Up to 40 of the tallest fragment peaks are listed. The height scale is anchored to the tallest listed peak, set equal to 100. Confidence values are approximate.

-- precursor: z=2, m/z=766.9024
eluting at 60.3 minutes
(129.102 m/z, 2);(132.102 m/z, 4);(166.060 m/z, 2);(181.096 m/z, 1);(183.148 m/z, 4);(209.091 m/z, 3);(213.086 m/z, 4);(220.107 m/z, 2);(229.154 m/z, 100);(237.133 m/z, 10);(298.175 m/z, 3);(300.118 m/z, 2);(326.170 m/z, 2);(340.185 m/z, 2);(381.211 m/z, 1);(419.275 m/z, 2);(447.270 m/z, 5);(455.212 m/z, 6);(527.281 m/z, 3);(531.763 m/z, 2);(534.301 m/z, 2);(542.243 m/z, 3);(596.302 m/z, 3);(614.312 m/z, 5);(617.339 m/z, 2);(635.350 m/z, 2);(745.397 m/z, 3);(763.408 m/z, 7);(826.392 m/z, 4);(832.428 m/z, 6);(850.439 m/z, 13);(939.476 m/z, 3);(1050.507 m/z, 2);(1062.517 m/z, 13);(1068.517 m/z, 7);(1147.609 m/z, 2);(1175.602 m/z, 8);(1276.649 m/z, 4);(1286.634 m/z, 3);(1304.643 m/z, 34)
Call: VHPISTQSPDLEPI (almost certain, 99%)
Precursor mass error: +1.3 ppm
Bonds covered: 10 of 13
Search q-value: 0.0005
Taxon: Homo sapiens
Precursor neutral mass: 1531.790 Da
Residues the ladder does not order: V1-H2, P3-I4, P9-D10
Annotated peaks: 132.102 y1, 213.086 int. PD, 229.154 y2, 237.133 b2, 298.175 int. PIS, 300.118 int. SPD, 326.170 int. PDL, 340.185 y3-H2O, 419.275 a4, 447.270 b4, 455.212 int. PDLE, 527.281 int. PISTQ, 531.763 b10++, 534.301 b5, 614.312 int. PISTQS, 617.339 b6-H2O, 635.350 b6, 745.397 b7-H2O, 763.408 b7, 832.428 b8-H2O, 850.439 b8, 1062.517 b10, 1068.517 y10-H2O, 1147.609 a11, 1175.602 b11, 1276.649 a12, 1286.634 b12-H2O, 1304.643 b12

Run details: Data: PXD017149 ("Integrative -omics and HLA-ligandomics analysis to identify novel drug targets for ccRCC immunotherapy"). Species of origin: Homo sapiens. Experimental condition: material: tumor tissue; clinical group: clear cell renal cell carcinoma; extract: HLA class II peptides (Tü39 and L243 immunoprecipitation). Protease: none. The fragmentation method was HCD, and the measurements were made on LTQ Orbitrap.